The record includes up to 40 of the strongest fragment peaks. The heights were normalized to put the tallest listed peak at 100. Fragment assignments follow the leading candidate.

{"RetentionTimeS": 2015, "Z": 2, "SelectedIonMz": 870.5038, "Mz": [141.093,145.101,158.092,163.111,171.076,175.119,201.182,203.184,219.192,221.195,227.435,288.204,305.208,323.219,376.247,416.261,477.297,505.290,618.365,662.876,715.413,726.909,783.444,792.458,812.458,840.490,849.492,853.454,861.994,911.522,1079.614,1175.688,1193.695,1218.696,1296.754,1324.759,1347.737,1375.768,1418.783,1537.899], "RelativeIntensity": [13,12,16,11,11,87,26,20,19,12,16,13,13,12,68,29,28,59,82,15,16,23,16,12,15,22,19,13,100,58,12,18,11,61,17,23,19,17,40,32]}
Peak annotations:
  175.119 y1
  288.204 y2
  416.261 y3
  715.413 y6
  911.522 y8
  618.365 y11^2
  376.247 b1
  505.290 b2
  1324.759 b10
  662.876 b10^2
  726.909 b11^2
  783.444 b12^2
  158.092 y1-NH3
  1218.696 y11-NH3
  1347.737 y12-NH3
  812.458 b5-NH3
  477.297 a2
  1296.754 a10
  861.994 p-NH3^2
Match: [iTRAQ8plex]-AEPARPVGLEQLR
How sure: 0.99
Modified residues: an iTRAQ 8-plex tag on the N-terminus
Chemical formula: C69[13C]7H130N23[15N]O22
Intensity explained: 68%
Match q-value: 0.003
From protein: Acireductone dioxygenase (ADI1, A0A452EWZ2)
Position in protein: 20-32

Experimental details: The sample was prepared from Capra hircus. Conditions of this sample: strain: Anhui white goat; material: ovary; itraq mix: prepubertal and pubertal ovaries. The peptides result from digestion with trypsin. What were the spectra measured on? Q Exactive HF.